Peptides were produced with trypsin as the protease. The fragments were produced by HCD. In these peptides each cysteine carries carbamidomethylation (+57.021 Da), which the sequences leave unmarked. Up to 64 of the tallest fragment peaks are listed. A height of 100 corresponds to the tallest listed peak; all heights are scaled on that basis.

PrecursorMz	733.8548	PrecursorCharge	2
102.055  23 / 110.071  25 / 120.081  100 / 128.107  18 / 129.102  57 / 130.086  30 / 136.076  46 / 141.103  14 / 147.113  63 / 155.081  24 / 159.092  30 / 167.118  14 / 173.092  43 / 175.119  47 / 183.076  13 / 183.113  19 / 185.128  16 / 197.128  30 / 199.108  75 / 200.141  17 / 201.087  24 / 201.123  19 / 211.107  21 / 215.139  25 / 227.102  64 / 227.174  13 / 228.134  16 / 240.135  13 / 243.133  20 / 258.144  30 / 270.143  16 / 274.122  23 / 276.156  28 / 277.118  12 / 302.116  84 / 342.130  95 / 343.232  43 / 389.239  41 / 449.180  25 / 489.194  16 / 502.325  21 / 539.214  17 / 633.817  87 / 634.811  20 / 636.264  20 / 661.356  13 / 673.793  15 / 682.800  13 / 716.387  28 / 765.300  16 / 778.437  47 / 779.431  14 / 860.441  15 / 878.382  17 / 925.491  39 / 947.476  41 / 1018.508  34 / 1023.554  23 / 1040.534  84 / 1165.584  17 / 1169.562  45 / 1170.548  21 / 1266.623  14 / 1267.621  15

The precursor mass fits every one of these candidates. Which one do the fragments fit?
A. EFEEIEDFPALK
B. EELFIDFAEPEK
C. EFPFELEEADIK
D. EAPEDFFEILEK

EAPEDFFEILEK, choice D. How many b and y ions does each candidate match? 2 for A, 2 for B, 2 for C and 11 for D.

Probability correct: 0.99
Marked peaks: 120.081 is immonium F, 342.130 is PED internal, 633.817 is y10++, 1040.534 is y8, 147.113 is y1, 129.102 is y1-H2O, 778.437 is y6, 1169.562 is y9, 173.092 is a2, 389.239 is y3, 925.491 is y7, 258.144 is y2-H2O, 130.086 is y1-NH3, 276.156 is y2, 201.087 is b2, 102.055 is a1, 502.325 is y4, 636.264 is PEDFF internal, 539.214 is EDFF internal, 270.143 is a3, 1267.621 is y10 isotope, 1266.623 is y10, 183.076 is b2-H2O